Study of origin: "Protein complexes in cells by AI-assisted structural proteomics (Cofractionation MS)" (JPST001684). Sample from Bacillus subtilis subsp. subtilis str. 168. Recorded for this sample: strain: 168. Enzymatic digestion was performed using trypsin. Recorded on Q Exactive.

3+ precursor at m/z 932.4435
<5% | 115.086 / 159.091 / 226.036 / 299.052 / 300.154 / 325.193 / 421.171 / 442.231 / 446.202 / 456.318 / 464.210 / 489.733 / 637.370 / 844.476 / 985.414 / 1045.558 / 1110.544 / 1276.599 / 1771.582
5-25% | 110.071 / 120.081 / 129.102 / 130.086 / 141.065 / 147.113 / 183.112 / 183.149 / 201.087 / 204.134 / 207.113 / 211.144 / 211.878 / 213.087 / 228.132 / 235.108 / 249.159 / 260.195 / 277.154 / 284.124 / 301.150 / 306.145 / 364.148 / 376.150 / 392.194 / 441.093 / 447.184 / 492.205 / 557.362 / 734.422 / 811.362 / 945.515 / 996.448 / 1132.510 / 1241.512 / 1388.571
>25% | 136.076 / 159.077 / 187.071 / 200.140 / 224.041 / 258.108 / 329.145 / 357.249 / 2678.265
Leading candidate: NIPIAGAAGDQQSALFGQAC[+71.0371]FE[+14.0157]EGMGK, probability 20%; NIPIAGAAGDQQSALFGQAC[+71.0371]FEE[+14.0157]GMGK, probability 20%; other, probability 60%
Annotation under the best match: 120.081 -> Imm-F, 129.102 -> y1-H2O+, 130.086 -> y1-NH3+, 147.113 -> y1+, 200.140 -> a2+, 204.134 -> y2+, 228.132 -> b2+, 325.193 -> b3+, 392.194 -> y4+, 637.370 -> b7+, 811.362 -> y7+, 985.414 -> y8+, 1241.512 -> y11+, 1388.571 -> y12+